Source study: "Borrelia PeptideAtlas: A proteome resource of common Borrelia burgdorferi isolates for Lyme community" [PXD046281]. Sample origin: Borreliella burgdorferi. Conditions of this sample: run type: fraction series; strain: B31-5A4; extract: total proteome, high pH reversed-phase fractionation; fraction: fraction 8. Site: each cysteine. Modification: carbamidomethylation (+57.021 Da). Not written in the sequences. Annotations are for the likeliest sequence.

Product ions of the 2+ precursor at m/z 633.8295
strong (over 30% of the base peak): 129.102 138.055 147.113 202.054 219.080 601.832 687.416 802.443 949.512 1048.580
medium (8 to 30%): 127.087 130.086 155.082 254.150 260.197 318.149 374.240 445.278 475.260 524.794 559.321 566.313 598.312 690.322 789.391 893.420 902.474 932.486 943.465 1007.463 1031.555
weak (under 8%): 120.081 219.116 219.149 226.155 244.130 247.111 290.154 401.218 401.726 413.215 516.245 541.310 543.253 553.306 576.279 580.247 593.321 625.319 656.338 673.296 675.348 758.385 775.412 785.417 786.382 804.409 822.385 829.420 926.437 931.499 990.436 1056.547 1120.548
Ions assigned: 120.081 [imm F]; 129.102 [y(1)-H2O]; 130.086 [y(1)-NH3]; 147.113 [y(1)]; 155.082 [b(2)-CH4SO]; 219.080 [b(2)]; 219.116 [internal M(+15.99)V-CO]; 244.130 [internal DK]; 247.111 [internal M(+15.99)V]; 254.150 [b(3)-CH4SO]; 260.197 [y(2)]; 290.154 [a(3)]; 318.149 [b(3)]; 374.240 [y(3)]; 401.218 [b(4)-CH4SO]; 401.726 [y(7)++]; 413.215 [internal NANI]; 445.278 [y(4)]; 475.260 [y(8)++]; 516.245 [b(5)-CH4SO]; 524.794 [y(9)++]; 559.321 [y(5)]; 566.313 [y(10)-CH4SO++]; 580.247 [b(5)]; 598.312 [y(10)++]; 601.832 [precursor-CH4SO++]; 625.319 [precursor-NH3++]; 687.416 [y(6)]; 758.385 [b(7)-CH4SO]; 785.417 [y(7)-NH3]; 802.443 [y(7)]; 822.385 [b(7)]; 829.420 [b(8)-CH4SO]; 893.420 [b(8)]; 931.499 [y(8)-H2O]; 932.486 [y(8)-NH3]; 943.465 [b(9)-CH4SO]; 949.512 [y(8)]; 990.436 [b(9)-NH3]; 1007.463 [b(9)]; 1031.555 [y(9)-NH3]; 1048.580 [y(9)]; 1056.547 [b(10)-CH4SO]; 1120.548 [b(10)]
Sequence: AM(+15.99)VFDKNANIK (almost certain)
Modifications: oxidation on M2 | Calculated monoisotopic mass: 1265.6438 Da | Precursor mass error: +0.5 ppm | Matched intensity: 79% | Bonds covered: 10 of 10 | Neutral mass: 1265.644 Da | Residues whose order the peaks leave open: none